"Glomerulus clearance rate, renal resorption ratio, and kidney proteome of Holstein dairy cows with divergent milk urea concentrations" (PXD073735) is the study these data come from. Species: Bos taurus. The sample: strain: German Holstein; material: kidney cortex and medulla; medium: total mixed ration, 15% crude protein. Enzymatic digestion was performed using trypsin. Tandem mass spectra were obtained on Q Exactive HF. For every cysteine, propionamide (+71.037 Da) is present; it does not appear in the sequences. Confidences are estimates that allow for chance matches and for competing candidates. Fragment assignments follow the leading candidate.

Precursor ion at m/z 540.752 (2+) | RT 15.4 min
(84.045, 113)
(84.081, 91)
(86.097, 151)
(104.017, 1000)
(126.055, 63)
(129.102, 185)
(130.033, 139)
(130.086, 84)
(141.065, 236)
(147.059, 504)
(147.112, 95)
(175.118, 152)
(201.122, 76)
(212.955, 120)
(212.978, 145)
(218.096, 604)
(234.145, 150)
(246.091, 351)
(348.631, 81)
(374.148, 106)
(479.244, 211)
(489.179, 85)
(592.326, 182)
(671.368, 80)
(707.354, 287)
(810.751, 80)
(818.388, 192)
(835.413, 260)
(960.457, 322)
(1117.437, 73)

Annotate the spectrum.
84.045 = immonium Q-NH3, 84.081 = immonium K-NH3, 86.097 = immonium L/I, 129.102 = y1-H2O+, 130.086 = y1-NH3+, 147.059 = a1+, 147.112 = y1+, 218.096 = a2+, 234.145 = y2+, 246.091 = b2+, 374.148 = b3+, 479.244 = y5+, 489.179 = b4+, 592.326 = y6+, 707.354 = y7+, 818.388 = y8-NH3+, 835.413 = y8+

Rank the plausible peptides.
CAQDLGSTSK
Match probability: 99%

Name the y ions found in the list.
y1, y2, y5, y6, y7 and y8.